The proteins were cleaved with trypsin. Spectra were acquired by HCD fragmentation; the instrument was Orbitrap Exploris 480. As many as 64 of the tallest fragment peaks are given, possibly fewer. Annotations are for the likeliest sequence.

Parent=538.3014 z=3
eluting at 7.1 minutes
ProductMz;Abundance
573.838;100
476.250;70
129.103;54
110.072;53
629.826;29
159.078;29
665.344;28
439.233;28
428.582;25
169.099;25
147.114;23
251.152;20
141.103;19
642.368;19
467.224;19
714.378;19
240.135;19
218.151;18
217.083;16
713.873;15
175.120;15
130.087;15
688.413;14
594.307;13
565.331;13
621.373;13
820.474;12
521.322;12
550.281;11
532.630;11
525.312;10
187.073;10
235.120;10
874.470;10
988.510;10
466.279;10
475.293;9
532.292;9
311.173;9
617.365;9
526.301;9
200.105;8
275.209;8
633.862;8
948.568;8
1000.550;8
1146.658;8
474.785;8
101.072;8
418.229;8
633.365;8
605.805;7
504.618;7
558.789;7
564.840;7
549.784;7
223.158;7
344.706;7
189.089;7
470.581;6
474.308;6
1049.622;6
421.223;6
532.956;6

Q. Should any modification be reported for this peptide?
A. No modification to report.

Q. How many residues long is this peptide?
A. Number of residues: 14.

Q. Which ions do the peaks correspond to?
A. [(147.114, "y1"), (275.209, "y2"), (474.308, "y4"), (621.373, "y5"), (820.474, "y7"), (948.568, "y8"), (474.785, "y8++"), (1049.622, "y9"), (525.312, "y9++"), (1146.658, "y10"), (573.838, "y10++"), (642.368, "y11++"), (428.582, "y11+++"), (504.618, "y13+++"), (217.083, "b2"), (467.224, "b4"), (129.103, "y1-H2O"), (130.087, "y1-NH3"), (466.279, "y8-NH3++"), (564.840, "y10-H2O++"), (565.331, "y10-NH3++"), (633.365, "y11-H2O++"), (633.862, "y11-NH3++"), (189.089, "a2"), (439.233, "a4"), (532.292, "p-H2O+++"), (532.630, "p-NH3+++"), (526.301, "int(PTKAQ)"), (101.072, "imm. Q"), (110.072, "imm. H")]

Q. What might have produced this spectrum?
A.
* TDLHPTKAQFAQKK	almost certain
Likely interfering peptide: DAPAAAQNGEAAKAEAK/3 at m/z 538.27, with b2 187.073, y2 218.151, y4 418.229, y6 617.365, y9 874.470, y10 988.510